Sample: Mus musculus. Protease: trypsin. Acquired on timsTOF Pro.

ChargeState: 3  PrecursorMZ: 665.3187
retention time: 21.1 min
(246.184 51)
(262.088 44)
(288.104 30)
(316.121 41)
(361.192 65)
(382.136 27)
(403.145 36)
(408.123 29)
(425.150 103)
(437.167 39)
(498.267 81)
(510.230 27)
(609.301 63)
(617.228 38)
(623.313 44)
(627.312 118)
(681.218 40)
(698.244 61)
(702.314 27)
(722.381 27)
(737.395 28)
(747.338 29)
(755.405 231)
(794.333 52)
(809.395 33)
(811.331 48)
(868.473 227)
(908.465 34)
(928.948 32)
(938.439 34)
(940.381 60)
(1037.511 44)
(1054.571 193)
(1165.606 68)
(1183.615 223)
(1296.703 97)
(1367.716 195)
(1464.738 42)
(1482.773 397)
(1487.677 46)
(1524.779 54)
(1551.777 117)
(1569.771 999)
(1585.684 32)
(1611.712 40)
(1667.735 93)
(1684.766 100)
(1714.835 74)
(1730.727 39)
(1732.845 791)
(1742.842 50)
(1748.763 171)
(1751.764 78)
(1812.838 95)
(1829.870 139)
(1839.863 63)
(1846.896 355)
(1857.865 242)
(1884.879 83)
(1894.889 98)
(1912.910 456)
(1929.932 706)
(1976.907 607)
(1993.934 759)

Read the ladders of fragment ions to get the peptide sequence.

The neutral mass is 1992.934 Da for the 3+ precursor at m/z 665.3187.

Stepping through the y ions from the C-terminus, beginning from water plus a proton (19.018):
y2 246.184: +227.166 = tentatively K + V, order unknown
y4 498.267: +252.083 = tentatively D + H, order unknown
y5 627.312: +129.045 = E
y6 755.405: +128.093 = K
y7 868.473: +113.068 = L/I
y8 1054.571: +186.098 = W
y9 1183.615: +129.044 = E
y10 1296.703: +113.088 = L/I
y? 1482.773: +186.070 = tentatively W, or A + D, or E + G, order unknown
y? 1846.896: +364.123 = an unassigned stretch
What is left from the last y ion to MH+: 147.05 = M(+15.99)

b ladder as read from the N-terminus, with a proton (1.007) as the base:
b2 262.088: +261.081 = tentatively C(+57.02) + T, or M(+15.99) + N, order unknown
b3 425.150: +163.062 = Y
b? 698.244: +273.094 = tentatively S + W, order unknown
b? 811.331: +113.087 = L/I
b? 940.381: +129.050 = E
b? 1748.763: +808.382 = an unassigned stretch
Last b ion to whole peptide (MH+, less water): 227.17 = tentatively K + V, order unknown

The complement of y 1846.896 lies 114.04 from b 262.088: N
The complement of y 1482.773 lies 87.03 from b 425.150: S

The steps fix M[Oxidation]NYS<gap 186.070>LEWLKE<gap 252.083><gap 227.166>, where a mass stands for residues that they leave open. L = Leu or Ile.

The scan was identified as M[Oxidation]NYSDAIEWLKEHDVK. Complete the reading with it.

Gap 186.070 -> DA (186.064)
Gap 252.083 -> HD (252.086)
Gap 227.166 -> VK (227.163)
Whole peptide: calculated 1992.925 Da, measured 1992.934.

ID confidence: 0.99
Peak annotations: 246.184 = y2, 498.267 = y4, 627.312 = y5, 755.405 = y6, 868.473 = y7, 1054.571 = y8, 1183.615 = y9, 1296.703 = y10, 1367.716 = y11, 1482.773 = y12, 1569.771 = y13, 1732.845 = y14, 1846.896 = y15, 262.088 = b2, 425.150 = b3, 698.244 = b6, 811.331 = b7, 940.381 = b8, 1748.763 = b14, 609.301 = y5-H2O, 737.395 = y6-H2O, 1165.606 = y9-H2O, 1464.738 = y12-H2O, 1551.777 = y13-H2O, 1714.835 = y14-H2O, 1829.870 = y15-NH3, 408.123 = b3-NH3, 681.218 = b6-NH3, 747.338 = b7-CH4SO, 1684.766 = b14-CH4SO, 1730.727 = b14-H2O, 1993.934 = p, 382.136 = internal EHD, 437.167 = internal YSDA, 510.230 = internal KEHD